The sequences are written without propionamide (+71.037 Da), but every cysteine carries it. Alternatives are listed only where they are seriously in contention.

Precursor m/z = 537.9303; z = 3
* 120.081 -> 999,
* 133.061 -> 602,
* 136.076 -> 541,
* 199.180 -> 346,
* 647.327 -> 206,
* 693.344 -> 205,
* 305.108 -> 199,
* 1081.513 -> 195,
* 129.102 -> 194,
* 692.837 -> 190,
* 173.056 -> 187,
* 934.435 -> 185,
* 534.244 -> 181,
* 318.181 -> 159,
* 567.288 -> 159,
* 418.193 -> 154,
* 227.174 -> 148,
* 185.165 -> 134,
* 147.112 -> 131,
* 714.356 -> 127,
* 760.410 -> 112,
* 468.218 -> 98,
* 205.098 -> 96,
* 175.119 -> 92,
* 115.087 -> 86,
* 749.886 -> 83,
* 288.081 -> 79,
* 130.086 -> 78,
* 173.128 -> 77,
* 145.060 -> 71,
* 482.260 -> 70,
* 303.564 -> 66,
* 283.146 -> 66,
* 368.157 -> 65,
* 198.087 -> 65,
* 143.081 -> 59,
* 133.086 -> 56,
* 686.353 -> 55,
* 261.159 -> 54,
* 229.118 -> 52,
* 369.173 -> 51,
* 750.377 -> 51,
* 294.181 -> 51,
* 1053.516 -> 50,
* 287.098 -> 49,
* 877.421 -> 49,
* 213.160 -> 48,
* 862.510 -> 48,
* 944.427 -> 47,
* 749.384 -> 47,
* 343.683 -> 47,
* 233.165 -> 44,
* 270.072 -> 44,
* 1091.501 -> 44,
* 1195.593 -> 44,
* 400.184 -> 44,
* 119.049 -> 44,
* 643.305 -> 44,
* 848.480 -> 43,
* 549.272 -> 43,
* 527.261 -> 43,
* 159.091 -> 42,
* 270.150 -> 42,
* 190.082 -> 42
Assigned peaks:
y1 +N: 133.061
y2 +G: 190.082
y3 +N(+0.98): 305.108
y4 +L: 418.193
b5: 468.218
b6 +V: 567.288
b7 +F: 714.356
b8 +Y: 877.421
b9 +G: 934.435
b10 +F: 1081.513
y2-NH3: 173.056
y3-H2O: 287.098
y3-NH3: 288.081
y4-H2O: 400.184
b6-H2O: 549.272
a10: 1053.516
internal-LL-CO: 199.180
internal-GF: 205.098
internal-LL: 227.174
internal-LN(+0.98): 229.118
internal-FL-CO: 233.165
internal-FL: 261.159
internal-AVF: 318.181
internal-FYG: 368.157
immonium F: 120.081
immonium Y: 136.076
Proposed peptide: GTTHAVFYGFLLN(+0.98)GN (very high)
Modified residues: deamidation on N13
Formula: C75H106N18O22
Calculated monoisotopic mass: 1610.7729 Da
Mass error: -2.4 ppm
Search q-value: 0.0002
Observed mass: 1610.769 Da

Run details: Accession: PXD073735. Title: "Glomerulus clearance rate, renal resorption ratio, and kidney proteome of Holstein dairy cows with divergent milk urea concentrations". Material from Bos taurus was analysed. Sample details: strain: German Holstein; material: kidney cortex and medulla; medium: total mixed ration, 15% crude protein. Digest: trypsin. Spectrometer: Q Exactive HF.